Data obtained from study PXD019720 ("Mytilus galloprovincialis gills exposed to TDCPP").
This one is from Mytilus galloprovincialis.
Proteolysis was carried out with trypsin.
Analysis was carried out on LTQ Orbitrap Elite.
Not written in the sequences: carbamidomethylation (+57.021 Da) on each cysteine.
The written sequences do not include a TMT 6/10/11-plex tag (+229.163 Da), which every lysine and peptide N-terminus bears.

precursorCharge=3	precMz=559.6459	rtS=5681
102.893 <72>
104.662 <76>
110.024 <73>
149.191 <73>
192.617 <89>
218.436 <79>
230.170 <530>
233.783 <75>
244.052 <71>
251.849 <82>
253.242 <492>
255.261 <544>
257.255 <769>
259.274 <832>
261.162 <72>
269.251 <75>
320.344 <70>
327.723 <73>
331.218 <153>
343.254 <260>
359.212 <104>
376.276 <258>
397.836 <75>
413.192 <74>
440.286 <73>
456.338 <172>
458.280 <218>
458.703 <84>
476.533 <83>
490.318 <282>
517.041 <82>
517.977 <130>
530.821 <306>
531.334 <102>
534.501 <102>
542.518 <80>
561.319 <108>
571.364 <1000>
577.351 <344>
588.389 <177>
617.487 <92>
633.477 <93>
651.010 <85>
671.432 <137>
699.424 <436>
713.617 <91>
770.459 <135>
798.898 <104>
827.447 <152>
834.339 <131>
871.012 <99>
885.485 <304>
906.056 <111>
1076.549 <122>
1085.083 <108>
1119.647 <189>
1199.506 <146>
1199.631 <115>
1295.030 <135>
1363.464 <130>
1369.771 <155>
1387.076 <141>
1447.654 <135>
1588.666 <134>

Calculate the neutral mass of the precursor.
The expression (m/z − 1.00728) × 3 evaluates to 1675.916 Da.

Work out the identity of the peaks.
[(230.170, "whole tag"), (343.254, "b(1)"), (376.276, "y(1)"), (456.338, "b(2)"), (490.318, "y(2)"), (571.364, "b(3)"), (577.351, "y(3)"), (671.432, "a(4)"), (699.424, "b(4)"), (770.459, "b(5)"), (885.485, "b(6)")]

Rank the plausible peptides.
LLDQADNTSNK 0.99

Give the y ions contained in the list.
y1, y2 and y3.

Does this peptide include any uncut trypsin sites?
Missed sites: 0.

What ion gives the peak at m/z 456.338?
It is b(2) at m/z 456.338: the first 2 residues (LL), charge 1+.